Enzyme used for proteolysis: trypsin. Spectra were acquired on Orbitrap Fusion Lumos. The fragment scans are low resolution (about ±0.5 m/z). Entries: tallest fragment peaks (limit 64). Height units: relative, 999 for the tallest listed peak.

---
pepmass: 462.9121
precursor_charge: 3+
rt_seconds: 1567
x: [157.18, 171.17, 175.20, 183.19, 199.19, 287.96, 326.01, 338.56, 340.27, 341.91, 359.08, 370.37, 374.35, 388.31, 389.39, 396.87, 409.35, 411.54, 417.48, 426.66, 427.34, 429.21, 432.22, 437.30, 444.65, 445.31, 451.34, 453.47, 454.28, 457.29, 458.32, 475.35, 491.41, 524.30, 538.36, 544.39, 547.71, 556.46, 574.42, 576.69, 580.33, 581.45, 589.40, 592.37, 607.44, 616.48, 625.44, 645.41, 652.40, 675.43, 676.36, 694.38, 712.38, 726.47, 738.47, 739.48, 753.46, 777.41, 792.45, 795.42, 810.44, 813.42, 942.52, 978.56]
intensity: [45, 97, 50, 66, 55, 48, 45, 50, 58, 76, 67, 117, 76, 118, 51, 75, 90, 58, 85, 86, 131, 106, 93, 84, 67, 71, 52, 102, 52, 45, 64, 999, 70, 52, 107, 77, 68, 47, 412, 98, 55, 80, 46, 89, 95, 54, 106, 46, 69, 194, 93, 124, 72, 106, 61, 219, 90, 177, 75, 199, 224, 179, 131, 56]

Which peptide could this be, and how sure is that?
TPPIESSTVSNVR (99%)

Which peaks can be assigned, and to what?
157.18: y1-H2O | 171.17: a2 | 175.20: y1 | 199.19: b2 | 370.37: y3-H2O | 388.31: y3 | 409.35: b4 | 458.32: y4-NH3 | 475.35: y4 | 491.41: b10-H2O++ | 538.36: b5 | 556.46: y5-H2O | 574.42: y5 | 625.44: b6 | 675.43: y6 | 676.36: y6 isotope | 694.38: b7-H2O | 712.38: b7 | 795.42: b8-H2O | 813.42: b8 | 978.56: y9